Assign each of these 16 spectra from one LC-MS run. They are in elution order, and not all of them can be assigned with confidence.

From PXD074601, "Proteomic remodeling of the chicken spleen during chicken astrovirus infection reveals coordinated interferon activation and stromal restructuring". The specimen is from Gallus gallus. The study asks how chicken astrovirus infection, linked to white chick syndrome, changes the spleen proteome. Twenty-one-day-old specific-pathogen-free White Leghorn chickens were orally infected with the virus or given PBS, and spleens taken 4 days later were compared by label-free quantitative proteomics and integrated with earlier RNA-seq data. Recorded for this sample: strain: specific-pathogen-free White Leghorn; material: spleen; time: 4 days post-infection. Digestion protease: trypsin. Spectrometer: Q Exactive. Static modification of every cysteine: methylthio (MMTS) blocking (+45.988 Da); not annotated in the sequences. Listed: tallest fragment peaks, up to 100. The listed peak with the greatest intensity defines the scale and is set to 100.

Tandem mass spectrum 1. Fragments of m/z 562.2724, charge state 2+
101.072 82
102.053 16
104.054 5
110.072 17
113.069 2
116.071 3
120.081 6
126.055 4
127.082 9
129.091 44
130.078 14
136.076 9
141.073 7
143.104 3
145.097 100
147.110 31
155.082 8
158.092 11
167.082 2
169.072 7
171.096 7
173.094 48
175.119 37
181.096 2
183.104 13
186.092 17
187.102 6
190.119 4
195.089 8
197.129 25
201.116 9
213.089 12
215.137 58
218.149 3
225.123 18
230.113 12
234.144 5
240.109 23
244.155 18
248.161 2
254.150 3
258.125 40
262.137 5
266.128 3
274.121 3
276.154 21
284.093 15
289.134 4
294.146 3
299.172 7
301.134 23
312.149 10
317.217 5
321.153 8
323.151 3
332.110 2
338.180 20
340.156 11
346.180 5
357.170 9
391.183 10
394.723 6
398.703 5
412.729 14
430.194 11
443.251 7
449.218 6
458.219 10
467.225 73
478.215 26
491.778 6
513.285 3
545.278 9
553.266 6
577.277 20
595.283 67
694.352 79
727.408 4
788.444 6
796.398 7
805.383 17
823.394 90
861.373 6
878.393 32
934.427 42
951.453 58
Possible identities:
- TAQEVEQYR | very high, 99%
Precursor neutral mass: 1122.530 Da
Peaks accounted for:
101.072,imm. Q
136.076,imm. Y
145.097,a2
155.082,b2-H2O
158.092,y1-NH3
173.094,b2
175.119,y1
321.153,y2-NH3
338.180,y2
430.194,b4
449.218,y3-NH3
467.225,y7-H2O^2+
553.266,precursor-H2O^2+
577.277,y4-H2O
595.283,y4
694.352,y5
805.383,y6-H2O
823.394,y6
934.427,y7-NH3
951.453,y7

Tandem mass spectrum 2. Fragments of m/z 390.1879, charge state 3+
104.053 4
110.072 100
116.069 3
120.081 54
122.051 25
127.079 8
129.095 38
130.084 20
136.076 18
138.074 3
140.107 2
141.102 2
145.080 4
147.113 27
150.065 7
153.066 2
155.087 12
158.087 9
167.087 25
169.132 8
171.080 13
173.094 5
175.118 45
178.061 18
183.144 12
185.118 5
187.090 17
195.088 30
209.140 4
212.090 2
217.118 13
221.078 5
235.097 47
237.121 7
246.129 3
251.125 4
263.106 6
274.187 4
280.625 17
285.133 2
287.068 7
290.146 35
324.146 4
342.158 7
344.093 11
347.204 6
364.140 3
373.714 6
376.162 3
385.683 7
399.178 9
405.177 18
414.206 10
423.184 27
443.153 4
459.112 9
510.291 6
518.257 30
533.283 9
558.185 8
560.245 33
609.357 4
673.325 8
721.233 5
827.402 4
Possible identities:
- GHFGPIHCVR | very high, 99%
Precursor neutral mass: 1167.542 Da
Peaks accounted for:
110.072,imm. H
120.081,imm. F
175.118,y1
195.088,b2
274.187,y2
280.625,y4^2+
324.146,b3-H2O
342.158,b3
399.178,b4
405.177,y3-H2O
414.206,y7^2+
423.184,y3
560.245,y4
673.325,y5
827.402,y7

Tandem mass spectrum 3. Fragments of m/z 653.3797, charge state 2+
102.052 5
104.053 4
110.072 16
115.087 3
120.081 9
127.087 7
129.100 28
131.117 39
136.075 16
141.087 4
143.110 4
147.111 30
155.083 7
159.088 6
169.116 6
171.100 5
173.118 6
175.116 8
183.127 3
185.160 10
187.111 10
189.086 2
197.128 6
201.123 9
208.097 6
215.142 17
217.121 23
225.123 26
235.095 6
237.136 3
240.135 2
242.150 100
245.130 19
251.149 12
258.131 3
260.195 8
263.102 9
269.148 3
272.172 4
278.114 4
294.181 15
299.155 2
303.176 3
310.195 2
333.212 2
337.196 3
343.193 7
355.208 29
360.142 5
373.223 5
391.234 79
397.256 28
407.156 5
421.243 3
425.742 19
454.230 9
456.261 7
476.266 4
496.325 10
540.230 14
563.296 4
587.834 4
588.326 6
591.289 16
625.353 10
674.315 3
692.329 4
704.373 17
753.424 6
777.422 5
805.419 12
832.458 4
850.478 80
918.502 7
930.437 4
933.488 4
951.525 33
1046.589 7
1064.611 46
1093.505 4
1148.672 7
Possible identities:
- IQLTPQEVHLK | very high, 99%
Precursor neutral mass: 1304.745 Da
Peaks accounted for:
110.072,imm. H
147.111,y1
225.123,b2-NH3
237.136,internal VH
242.150,b2
251.149,internal HL
260.195,y2
397.256,y3
425.742,y7^2+
454.230,internal PQEV
476.266,y8^2+
496.325,y4
587.834,y10-H2O^2+
588.326,y10-NH3^2+
591.289,internal PQEVH
704.373,internal PQEVHL
753.424,y6
850.478,y7
951.525,y8
1064.611,y9

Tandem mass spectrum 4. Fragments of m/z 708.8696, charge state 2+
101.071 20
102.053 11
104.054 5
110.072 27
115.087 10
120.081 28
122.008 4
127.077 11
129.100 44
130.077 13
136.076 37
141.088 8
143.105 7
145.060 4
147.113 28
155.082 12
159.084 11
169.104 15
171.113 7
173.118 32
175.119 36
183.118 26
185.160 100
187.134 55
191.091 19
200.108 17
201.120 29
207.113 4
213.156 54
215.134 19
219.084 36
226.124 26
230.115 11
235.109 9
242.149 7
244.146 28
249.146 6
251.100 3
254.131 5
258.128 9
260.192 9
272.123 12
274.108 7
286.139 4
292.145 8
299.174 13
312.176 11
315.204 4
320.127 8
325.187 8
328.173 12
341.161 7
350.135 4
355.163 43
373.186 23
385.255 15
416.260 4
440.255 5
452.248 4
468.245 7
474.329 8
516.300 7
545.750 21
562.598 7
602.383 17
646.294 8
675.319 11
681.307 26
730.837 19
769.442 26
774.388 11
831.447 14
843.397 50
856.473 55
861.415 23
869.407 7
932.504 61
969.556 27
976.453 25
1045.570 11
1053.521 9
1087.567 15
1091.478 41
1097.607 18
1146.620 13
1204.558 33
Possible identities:
- M(+15.99)ATQLSGPVMPIR | high, 90%
Precursor neutral mass: 1415.725 Da
Peaks accounted for:
101.071,imm. Q
104.054,imm. M
155.082,b2-CH4SO
175.119,y1
320.127,b3
385.255,y3
516.300,y4
769.442,y7
856.473,y8
969.556,y9
1097.607,y10

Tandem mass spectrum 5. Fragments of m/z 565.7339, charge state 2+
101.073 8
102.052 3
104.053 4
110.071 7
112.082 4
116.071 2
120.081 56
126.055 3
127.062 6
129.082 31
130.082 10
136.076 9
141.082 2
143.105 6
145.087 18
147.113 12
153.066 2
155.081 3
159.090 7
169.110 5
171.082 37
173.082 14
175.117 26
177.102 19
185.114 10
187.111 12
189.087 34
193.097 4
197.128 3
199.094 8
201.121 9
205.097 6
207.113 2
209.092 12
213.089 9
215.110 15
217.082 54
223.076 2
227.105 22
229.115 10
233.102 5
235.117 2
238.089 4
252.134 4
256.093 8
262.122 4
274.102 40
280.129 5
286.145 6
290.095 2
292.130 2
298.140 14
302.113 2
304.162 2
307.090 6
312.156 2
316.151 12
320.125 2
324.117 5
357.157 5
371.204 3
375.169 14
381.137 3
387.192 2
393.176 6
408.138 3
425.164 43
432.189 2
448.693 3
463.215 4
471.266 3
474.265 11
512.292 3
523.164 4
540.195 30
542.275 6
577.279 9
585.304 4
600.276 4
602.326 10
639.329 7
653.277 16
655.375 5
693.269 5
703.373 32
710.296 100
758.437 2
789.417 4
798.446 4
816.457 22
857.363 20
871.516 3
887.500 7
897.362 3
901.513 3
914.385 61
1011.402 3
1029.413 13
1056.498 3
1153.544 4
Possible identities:
- TDGFGLDTCR | very high, 99%
Precursor neutral mass: 1129.453 Da
Peaks accounted for:
120.081,imm. F
175.117,y1
177.102,internal GF-CO
189.087,a2
205.097,internal GF
217.082,b2
256.093,b3-H2O
274.102,b3
307.090,y2-NH3
320.125,internal DGF
324.117,y2
408.138,y3-NH3
425.164,y3
448.693,y8-H2O^2+
523.164,y4-NH3
540.195,y4
653.277,y5
693.269,y6-NH3
710.296,y6
857.363,y7
897.362,y8-NH3
914.385,y8
1011.402,y9-H2O
1029.413,y9

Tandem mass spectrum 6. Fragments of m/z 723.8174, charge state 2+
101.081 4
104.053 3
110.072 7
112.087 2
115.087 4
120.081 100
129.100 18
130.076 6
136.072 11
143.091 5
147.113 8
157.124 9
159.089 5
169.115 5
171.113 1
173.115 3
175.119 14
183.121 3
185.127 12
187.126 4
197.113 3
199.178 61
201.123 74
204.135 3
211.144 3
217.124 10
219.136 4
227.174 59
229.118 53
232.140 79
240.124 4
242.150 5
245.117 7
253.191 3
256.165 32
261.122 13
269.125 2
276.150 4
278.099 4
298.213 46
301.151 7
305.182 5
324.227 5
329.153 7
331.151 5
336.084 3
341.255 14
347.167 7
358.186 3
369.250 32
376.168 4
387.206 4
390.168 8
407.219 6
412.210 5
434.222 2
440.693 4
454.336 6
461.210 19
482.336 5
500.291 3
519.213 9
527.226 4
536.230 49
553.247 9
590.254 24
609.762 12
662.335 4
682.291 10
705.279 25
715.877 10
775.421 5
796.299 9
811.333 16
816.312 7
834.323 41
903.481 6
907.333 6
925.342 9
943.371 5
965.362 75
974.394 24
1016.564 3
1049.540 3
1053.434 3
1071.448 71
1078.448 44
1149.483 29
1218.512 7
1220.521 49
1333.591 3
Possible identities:
- DLFPYEECKEK | very high, 99%
Precursor neutral mass: 1445.620 Da
Peaks accounted for:
120.081,imm. F
147.113,y1
201.123,a2
229.118,b2
390.168,internal PYE
527.226,y8-H2O^2+
536.230,y8^2+
553.247,y4
609.762,y9^2+
682.291,y5
796.299,internal PYEECK
811.333,y6
974.394,y7
1053.434,y8-H2O
1071.448,y8
1218.512,y9

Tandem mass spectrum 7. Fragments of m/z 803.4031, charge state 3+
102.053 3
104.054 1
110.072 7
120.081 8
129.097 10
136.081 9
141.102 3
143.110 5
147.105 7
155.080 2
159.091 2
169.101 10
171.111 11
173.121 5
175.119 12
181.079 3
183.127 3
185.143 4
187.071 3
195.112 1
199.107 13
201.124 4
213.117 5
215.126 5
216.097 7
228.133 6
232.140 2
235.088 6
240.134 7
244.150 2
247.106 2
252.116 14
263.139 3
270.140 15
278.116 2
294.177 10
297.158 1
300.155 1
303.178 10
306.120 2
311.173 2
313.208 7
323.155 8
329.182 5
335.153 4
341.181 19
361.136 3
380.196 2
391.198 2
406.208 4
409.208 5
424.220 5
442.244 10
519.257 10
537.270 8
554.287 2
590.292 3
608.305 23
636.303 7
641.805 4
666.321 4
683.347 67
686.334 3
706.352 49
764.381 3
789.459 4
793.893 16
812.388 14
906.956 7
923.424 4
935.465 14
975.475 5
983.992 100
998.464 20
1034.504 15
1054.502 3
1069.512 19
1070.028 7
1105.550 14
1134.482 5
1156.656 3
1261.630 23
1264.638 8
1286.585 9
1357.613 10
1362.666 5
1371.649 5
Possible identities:
- TPAATPGPTSRPPWAVDPSFAER | high, 90%
Precursor neutral mass: 2407.187 Da
Peaks accounted for:
102.053,imm. E
120.081,imm. F
159.091,imm. W
171.111,a2
175.119,y1
199.107,b2
240.134,internal PAA
270.140,b3
341.181,b4
424.220,b5-H2O
666.321,internal PPWAVD
686.334,y12^2+
706.352,y6
764.381,y13^2+
906.956,y16^2+
935.465,y17^2+
975.475,y18-NH3^2+
983.992,y18^2+
1034.504,y19^2+
1070.028,y20^2+
1105.550,y21^2+
1371.649,y12

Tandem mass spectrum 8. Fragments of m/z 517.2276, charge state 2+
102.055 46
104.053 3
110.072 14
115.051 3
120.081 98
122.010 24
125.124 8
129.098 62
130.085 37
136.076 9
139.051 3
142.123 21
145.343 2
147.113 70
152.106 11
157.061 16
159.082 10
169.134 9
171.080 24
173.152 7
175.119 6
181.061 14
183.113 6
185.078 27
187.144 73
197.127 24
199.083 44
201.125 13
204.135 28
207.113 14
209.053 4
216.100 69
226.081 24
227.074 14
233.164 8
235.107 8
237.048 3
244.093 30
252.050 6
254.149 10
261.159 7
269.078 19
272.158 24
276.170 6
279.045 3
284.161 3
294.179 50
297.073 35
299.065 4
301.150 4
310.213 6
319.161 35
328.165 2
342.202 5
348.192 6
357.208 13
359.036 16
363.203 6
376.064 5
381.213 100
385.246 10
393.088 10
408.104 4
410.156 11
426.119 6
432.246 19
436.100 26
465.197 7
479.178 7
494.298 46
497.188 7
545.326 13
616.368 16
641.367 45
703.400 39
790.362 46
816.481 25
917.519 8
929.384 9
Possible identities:
- NECFLSFK | very high, 99%
Precursor neutral mass: 1032.441 Da
Peaks accounted for:
102.055,imm. E
120.081,imm. F
130.085,y1-NH3
147.113,y1
216.100,a2
226.081,b2-H2O
244.093,b2
276.170,y2-H2O
294.179,y2
348.192,internal FLS
363.203,y3-H2O
376.064,b3-NH3
381.213,y3
393.088,b3
410.156,internal CFL
494.298,y4
497.188,internal CFLS
641.367,y5
790.362,y6
Further peaks fit a co-eluting peptide: LTLSALIDGK (2+), giving y2 204.135, y3 319.161, y4 432.246, y5 545.326, y6 616.368, y7 703.400, y8 816.481

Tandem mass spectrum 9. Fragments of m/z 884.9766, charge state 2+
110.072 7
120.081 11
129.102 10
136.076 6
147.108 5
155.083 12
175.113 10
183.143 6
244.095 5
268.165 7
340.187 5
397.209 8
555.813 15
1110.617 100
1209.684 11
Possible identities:
- GPLEYVPPAEVTVLER | high, 90%
Precursor neutral mass: 1767.939 Da
Peaks accounted for:
136.076,imm. Y
155.083,b2
268.165,b3
340.187,internal PLE
397.209,b4
555.813,y10^2+
1110.617,y10
1209.684,y11

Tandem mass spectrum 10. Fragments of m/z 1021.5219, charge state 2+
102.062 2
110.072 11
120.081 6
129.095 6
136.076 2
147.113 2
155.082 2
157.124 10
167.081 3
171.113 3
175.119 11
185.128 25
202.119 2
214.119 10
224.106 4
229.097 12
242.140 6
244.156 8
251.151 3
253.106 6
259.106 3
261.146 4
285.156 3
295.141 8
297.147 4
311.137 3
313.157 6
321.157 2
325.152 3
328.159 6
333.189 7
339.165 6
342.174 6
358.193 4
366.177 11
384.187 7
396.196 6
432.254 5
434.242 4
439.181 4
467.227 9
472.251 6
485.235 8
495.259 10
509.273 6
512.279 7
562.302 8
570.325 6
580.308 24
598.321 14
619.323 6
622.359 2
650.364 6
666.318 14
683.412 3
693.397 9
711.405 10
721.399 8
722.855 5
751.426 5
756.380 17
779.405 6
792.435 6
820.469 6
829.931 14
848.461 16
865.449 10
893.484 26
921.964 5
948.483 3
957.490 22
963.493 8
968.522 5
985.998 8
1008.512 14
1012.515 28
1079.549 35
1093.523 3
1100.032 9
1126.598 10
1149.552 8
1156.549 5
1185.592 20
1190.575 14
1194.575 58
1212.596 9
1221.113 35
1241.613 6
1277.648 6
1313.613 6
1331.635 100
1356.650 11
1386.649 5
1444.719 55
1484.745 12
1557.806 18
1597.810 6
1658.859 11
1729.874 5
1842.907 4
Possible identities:
- AGPSATLLHDADTAAAFVSAR | very high, 99%
Precursor neutral mass: 2041.029 Da
Peaks accounted for:
110.072,imm. H
120.081,imm. F
155.082,internal GP
175.119,y1
214.119,internal AAA
251.151,internal LH
295.141,b4-H2O
333.189,y3
366.177,b5-H2O
384.187,b5
432.254,y4
467.227,b6-H2O
485.235,b6
562.302,y5-NH3
570.325,a7
580.308,b7-H2O
598.321,b7
650.364,y6
666.318,y13^2+
683.412,a8
693.397,b8-H2O
711.405,b8
721.399,y7
722.855,y14^2+
779.405,y15^2+
792.435,y8
820.469,a9
829.931,y16^2+
848.461,b9
865.449,y17^2+
893.484,y9
948.483,y19-H2O^2+
957.490,y19^2+
963.493,b10
985.998,y20^2+
1008.512,y10
1012.515,precursor-H2O^2+
1079.549,y11
1149.552,b12
1194.575,y12
1313.613,y13-H2O
1331.635,y13
1444.719,y14
1557.806,y15
1658.859,y16
1729.874,y17

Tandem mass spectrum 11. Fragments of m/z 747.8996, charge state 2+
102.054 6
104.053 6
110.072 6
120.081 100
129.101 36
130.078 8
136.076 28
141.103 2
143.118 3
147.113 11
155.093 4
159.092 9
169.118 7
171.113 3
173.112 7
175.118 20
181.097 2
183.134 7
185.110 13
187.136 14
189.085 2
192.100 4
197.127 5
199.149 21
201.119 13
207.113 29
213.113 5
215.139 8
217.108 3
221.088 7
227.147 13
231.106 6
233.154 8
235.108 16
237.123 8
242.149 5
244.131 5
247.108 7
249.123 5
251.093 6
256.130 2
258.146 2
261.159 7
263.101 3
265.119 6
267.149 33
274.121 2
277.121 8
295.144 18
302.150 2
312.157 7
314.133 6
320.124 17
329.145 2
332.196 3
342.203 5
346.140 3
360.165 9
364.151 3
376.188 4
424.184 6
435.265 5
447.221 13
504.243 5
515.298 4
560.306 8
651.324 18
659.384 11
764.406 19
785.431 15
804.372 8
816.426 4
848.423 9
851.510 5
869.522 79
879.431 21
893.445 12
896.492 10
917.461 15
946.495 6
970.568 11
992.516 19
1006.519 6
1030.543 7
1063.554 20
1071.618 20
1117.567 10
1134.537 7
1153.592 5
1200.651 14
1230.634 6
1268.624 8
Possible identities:
- FFETTPLGSILNR | very high, 99%
Precursor neutral mass: 1493.785 Da
Peaks accounted for:
102.054,imm. E
120.081,imm. F
175.118,y1
258.146,internal LGS
267.149,a2
295.144,b2
424.184,b3
435.265,y8^2+
659.384,y6
851.510,y8-H2O
869.522,y8
893.445,b8
970.568,y9
1071.618,y10
1200.651,y11
Further peaks fit a co-eluting peptide: YTLSILEDIGGGEK (2+), giving y1 147.113, b2 265.119, y5 447.221, y6 560.306, y8 804.372, y9 917.461, y10 1030.543, y11 1117.567

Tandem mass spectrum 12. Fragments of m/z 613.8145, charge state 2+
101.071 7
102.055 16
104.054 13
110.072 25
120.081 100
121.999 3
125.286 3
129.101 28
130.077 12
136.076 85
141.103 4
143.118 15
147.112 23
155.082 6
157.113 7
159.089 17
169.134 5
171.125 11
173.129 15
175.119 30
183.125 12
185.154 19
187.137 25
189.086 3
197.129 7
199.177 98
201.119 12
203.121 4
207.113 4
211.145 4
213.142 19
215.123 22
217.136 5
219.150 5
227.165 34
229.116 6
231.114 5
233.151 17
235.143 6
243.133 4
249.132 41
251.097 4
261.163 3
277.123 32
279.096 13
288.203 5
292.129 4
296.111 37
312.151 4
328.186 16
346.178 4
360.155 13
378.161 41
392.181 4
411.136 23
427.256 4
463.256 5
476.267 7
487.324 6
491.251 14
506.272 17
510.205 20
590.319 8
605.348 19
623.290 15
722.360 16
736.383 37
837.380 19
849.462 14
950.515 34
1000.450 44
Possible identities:
- LLYDVLVDCK | very high, 99%
Precursor neutral mass: 1225.614 Da
Peaks accounted for:
129.101,y1-H2O
136.076,imm. Y
147.112,y1
199.177,a2
296.111,y2
312.151,y5^2+
328.186,internal DVL
392.181,internal LYD
411.136,y3
427.256,internal DVLV
491.251,internal LYDV
510.205,y4
623.290,y5
722.360,y6
837.380,y7
1000.450,y8

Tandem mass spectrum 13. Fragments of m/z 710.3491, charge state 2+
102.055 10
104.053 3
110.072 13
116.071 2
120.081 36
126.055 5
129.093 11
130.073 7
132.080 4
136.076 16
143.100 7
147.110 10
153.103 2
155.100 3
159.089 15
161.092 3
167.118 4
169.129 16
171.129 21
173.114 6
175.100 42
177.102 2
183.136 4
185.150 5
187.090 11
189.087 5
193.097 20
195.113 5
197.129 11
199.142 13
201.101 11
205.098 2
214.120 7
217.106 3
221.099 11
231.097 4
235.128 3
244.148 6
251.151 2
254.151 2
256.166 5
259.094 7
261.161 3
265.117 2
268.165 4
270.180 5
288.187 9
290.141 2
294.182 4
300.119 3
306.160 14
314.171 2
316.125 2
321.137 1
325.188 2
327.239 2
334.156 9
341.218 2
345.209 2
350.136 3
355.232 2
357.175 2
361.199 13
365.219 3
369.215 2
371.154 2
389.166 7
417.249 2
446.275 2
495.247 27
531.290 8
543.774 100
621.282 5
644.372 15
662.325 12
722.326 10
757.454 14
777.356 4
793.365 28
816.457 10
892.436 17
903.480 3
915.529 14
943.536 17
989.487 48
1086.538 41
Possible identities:
- FWPPVATMEWR | very high, 99%
Precursor neutral mass: 1418.684 Da
Peaks accounted for:
102.055,imm. E
104.053,imm. M
120.081,imm. F
159.089,imm. W
167.118,internal PP-CO
195.113,internal PP
197.129,internal PV
268.165,internal PVA
294.182,internal PPV
306.160,a2
334.156,b2
361.199,y2
365.219,internal PPVA
369.215,internal PVAT
495.247,y8^2+
543.774,y9^2+
621.282,y4
722.326,y5
793.365,y6
892.436,y7
989.487,y8
1086.538,y9

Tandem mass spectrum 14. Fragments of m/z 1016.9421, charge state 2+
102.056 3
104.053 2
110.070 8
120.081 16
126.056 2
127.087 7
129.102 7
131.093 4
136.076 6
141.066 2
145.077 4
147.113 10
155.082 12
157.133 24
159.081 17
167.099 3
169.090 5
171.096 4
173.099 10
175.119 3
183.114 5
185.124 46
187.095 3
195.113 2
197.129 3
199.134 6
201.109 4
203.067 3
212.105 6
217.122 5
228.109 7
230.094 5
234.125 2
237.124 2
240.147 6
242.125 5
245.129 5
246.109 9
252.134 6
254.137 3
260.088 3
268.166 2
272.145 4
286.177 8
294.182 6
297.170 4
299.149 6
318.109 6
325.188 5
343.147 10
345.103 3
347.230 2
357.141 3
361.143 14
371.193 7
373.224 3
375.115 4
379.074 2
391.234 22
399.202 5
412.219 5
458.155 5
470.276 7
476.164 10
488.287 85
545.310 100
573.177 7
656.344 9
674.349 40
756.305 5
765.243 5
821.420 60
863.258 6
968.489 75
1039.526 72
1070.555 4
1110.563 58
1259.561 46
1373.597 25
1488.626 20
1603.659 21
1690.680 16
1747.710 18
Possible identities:
- LATGSDDNCAAFFEGPPFK | very high, 99%
Precursor neutral mass: 2031.870 Da
Peaks accounted for:
102.056,imm. E
120.081,imm. F
127.087,internal GP-CO
129.102,y1-H2O
147.113,y1
155.082,internal GP
157.133,a2
195.113,internal PP
203.067,internal SD
245.129,internal PF
246.109,internal TGS
252.134,internal GPP
260.088,internal GSD
268.166,b3-H2O
286.177,b3
294.182,y2
325.188,b4-H2O
345.103,internal DDN
373.224,y3-H2O
375.115,internal GSDD
379.074,internal DNC
391.234,y3
399.202,internal GPPF
412.219,b5-H2O
470.276,y4-H2O
488.287,y4
545.310,y5
656.344,y6-H2O
674.349,y6
821.420,y7
968.489,y8
1039.526,y9
1110.563,y10
1259.561,y11
1373.597,y12
1488.626,y13
1603.659,y14
1690.680,y15
1747.710,y16

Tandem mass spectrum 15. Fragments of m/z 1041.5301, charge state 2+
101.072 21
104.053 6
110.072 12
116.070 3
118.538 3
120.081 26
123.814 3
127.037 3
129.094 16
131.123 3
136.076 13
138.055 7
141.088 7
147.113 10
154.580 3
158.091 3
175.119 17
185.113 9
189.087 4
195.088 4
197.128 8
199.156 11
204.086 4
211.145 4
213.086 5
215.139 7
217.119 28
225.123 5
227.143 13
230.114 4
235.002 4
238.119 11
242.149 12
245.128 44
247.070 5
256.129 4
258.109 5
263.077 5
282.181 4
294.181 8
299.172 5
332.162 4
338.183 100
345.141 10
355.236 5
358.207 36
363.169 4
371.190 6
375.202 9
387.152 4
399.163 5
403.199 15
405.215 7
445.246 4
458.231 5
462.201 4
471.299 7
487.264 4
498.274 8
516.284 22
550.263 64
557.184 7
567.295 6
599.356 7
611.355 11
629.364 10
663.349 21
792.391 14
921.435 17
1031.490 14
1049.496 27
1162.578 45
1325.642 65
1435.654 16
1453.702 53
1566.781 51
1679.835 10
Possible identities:
- ASPFLLQYIQEEIPDYR | moderate, 65%
- ASPFLIQYIQEEIPDYR | very low, 30%
Precursor neutral mass: 2081.046 Da
Peaks accounted for, assuming the first:
101.072,imm. Q
120.081,imm. F
136.076,imm. Y
158.091,y1-NH3
175.119,y1
211.145,internal IP
213.086,internal PD
230.114,internal QE-CO
238.119,b3-H2O
242.149,internal LQ
245.128,internal PF
256.129,b3
258.109,internal QE
332.162,internal SPF
338.183,y2
355.236,internal LLQ
375.202,a4
387.152,internal QEE
403.199,b4
405.215,internal LQY
445.246,internal SPFL
471.299,internal PFLL
498.274,b5-H2O
516.284,b5
550.263,y4
599.356,internal PFLLQ
611.355,b6-H2O
629.364,b6
663.349,y5
792.391,y6
921.435,y7
1031.490,y8-H2O
1049.496,y8
1162.578,y9
1325.642,y10
1453.702,y11
1566.781,y12

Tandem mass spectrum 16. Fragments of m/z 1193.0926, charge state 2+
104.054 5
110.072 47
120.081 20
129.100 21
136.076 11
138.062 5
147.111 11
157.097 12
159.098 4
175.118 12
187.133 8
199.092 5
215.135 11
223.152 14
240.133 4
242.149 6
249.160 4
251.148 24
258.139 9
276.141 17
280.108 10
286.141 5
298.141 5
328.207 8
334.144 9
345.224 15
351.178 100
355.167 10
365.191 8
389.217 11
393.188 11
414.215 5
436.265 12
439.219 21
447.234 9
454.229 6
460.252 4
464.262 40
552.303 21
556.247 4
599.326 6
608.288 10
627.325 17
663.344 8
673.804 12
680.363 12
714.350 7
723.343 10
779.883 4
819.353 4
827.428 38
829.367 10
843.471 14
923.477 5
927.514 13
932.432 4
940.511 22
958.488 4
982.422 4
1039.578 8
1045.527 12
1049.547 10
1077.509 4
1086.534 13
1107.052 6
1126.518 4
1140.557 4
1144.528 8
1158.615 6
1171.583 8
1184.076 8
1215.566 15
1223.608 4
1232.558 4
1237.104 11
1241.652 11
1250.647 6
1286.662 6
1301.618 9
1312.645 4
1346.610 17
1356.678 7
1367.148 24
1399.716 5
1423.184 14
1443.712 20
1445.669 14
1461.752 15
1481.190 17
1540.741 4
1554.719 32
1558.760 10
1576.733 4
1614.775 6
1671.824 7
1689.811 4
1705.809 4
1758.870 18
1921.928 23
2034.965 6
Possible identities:
- VNHLYSDLSDAMVIFQLYEK | very high, 99%
Precursor neutral mass: 2384.171 Da
Peaks accounted for:
104.054,imm. M
110.072,imm. H
120.081,imm. F
136.076,imm. Y
147.111,y1
242.149,internal QL
251.148,internal HL
334.144,b3-NH3
351.178,b3
365.191,internal NHL
389.217,internal IFQ
414.215,internal HLY
436.265,a4
439.219,y3
447.234,b4-NH3
464.262,b4
552.303,y4
599.326,a5
608.288,b11^2+
627.325,b5
663.344,y5-NH3
673.804,b12^2+
680.363,y5
714.350,b6
723.343,b13^2+
779.883,b14^2+
827.428,y6
829.367,b7
923.477,y7-NH3
940.511,y7
1039.578,y8
1086.534,y18^2+
1126.518,b10-H2O
1144.528,b10
1184.076,precursor-H2O^2+
1215.566,b11
1241.652,y10
1346.610,b12
1356.678,y11
1443.712,y12
1445.669,b13
1540.741,b14-H2O
1558.760,b14
1671.824,y14
1705.809,b15
1758.870,y15
1921.928,y16